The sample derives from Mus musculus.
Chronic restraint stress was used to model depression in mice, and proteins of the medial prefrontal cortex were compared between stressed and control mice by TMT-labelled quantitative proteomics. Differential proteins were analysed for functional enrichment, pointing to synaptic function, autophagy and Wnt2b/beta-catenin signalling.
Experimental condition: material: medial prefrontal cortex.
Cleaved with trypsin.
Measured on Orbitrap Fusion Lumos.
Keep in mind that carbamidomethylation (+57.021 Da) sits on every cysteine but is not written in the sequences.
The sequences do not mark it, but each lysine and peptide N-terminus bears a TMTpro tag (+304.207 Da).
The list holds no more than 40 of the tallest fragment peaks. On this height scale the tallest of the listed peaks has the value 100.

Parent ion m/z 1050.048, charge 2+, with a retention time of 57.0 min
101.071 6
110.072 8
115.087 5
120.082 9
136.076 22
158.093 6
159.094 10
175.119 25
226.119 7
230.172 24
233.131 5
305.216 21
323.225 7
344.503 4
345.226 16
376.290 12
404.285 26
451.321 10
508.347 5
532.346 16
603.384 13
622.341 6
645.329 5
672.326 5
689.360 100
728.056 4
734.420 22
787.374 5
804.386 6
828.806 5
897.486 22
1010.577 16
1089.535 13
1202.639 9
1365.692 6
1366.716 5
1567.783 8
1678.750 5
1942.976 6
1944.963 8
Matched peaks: 689.360 -> y7 | 404.285 -> b1 | 175.119 -> y1 | 136.076 -> immonium Y | 734.420 -> b4 | 897.486 -> b5 | 305.216 -> whole tag | 345.226 -> y3 | 532.346 -> b2 | 1010.577 -> b6 | 1089.535 -> y10 | 603.384 -> b3 | 376.290 -> a1 | 159.094 -> immonium W | 1202.639 -> y11 | 1567.783 -> y14 | 101.071 -> immonium Q | 804.386 -> y8 | 1365.692 -> y12 | 158.093 -> y1-NH3 | 787.374 -> y8-NH3 | 672.326 -> y7-NH3
Peptide: VQAMYIWVDGTGEGLR [90%]
Mods: only the fixed ones
Calculated monoisotopic mass: 2098.0842 Da
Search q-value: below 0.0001
Measured neutral mass: 2098.081 Da